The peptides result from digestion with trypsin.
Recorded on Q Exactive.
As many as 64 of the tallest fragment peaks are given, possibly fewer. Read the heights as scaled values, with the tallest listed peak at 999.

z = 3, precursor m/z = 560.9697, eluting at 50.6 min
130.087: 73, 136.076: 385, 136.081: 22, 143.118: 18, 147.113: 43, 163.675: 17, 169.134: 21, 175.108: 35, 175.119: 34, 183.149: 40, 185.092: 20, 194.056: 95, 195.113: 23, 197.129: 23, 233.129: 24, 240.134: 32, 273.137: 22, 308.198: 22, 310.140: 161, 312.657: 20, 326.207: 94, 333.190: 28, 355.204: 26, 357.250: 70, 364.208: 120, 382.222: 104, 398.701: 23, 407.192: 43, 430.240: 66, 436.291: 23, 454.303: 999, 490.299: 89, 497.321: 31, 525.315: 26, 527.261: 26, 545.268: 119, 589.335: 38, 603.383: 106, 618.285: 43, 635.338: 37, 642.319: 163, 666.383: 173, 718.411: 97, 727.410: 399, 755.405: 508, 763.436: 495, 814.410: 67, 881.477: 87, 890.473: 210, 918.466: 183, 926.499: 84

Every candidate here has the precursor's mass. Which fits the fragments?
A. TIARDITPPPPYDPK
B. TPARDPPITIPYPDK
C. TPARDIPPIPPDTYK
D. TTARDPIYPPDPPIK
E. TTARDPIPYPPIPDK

TTARDPIYPPDPPIK, option D. The counts of b and y ions that match are 1 for A, 1 for B, 1 for C, 13 for D and 8 for E.

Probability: 0.99
Annotated peaks: y1 147.113, y3 357.250, y4 454.303, y6 666.383, y7 763.436, y7^2+ 382.222, y8 926.499, b4 430.240, b5 545.268, b5^2+ 273.137, b6 642.319, b7 755.405, b8 918.466, y1-NH3 130.087, y4-H2O 436.291, b2-H2O 185.092, b5-H2O 527.261, b6-H2O^2+ 312.657, a2 175.108, a7 727.410, a8 890.473, int. PP 195.113, int. PPI 308.198, int. PPD 310.140, int. PPDP 407.192, immonium Y 136.076